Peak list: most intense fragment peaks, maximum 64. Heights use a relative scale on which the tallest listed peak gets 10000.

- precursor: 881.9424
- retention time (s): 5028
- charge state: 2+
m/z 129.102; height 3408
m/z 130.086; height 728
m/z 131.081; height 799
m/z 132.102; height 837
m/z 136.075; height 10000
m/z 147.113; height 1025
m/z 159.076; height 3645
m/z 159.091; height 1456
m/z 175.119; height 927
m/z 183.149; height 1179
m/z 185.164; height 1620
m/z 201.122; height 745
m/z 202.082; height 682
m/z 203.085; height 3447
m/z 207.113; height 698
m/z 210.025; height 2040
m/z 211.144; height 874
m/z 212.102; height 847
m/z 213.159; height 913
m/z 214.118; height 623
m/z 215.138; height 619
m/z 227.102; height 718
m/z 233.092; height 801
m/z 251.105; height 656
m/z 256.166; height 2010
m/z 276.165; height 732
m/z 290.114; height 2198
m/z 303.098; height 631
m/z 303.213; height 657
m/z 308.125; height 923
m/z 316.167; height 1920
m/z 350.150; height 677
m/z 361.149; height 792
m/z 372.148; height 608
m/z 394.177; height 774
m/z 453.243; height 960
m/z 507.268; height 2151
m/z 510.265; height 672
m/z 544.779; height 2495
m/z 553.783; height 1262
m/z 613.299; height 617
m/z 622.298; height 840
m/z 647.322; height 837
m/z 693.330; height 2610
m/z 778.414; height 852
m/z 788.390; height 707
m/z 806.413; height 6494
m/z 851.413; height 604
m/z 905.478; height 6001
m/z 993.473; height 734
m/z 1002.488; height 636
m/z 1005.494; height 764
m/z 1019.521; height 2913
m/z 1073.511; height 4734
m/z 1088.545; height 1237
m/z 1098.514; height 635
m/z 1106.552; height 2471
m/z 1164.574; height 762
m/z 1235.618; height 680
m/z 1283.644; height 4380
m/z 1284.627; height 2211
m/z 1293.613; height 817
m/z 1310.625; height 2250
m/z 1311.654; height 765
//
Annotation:
132.10 y1 +L
453.24 y4 +YSA
510.27 y5 +G
394.18 b4
507.27 b5 +I
622.30 b6 +D
693.33 b7 +A
806.41 b8 +L
905.48 b9 +V
1019.52 b10 +N
1106.55 b11 +S
553.78 b11²⁺
1310.63 b13 +FG
788.39 b8-H2O
1002.49 b10-NH3
1088.55 b11-H2O
544.78 b11-H2O²⁺
1235.62 b12-H2O
1293.61 b13-NH3
647.32 b13-NH3²⁺
778.41 a8
131.08 internal SA-CO
159.08 internal SA
185.16 internal LV-CO
202.08 internal NS
213.16 internal LV
214.12 internal VN
290.11 internal GYS-H2O
308.13 internal GYS
136.08 immonium Y
Sequences that fit: {"AGQHIDALVNSFGYSAL": "firm"}
PTMs: none | Calculated mass: 1761.8686 Da | Explained intensity: 57% | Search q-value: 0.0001

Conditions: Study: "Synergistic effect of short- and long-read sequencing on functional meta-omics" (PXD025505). Conditions of this sample: organism: human gut metagenome; material: feces; clinical group: healthy; extract: protein fraction from sequential DNA/RNA/protein extraction, in-gel tryptic digest. The proteins had been digested by trypsin. Measurements were performed with Q Exactive HF as the instrument.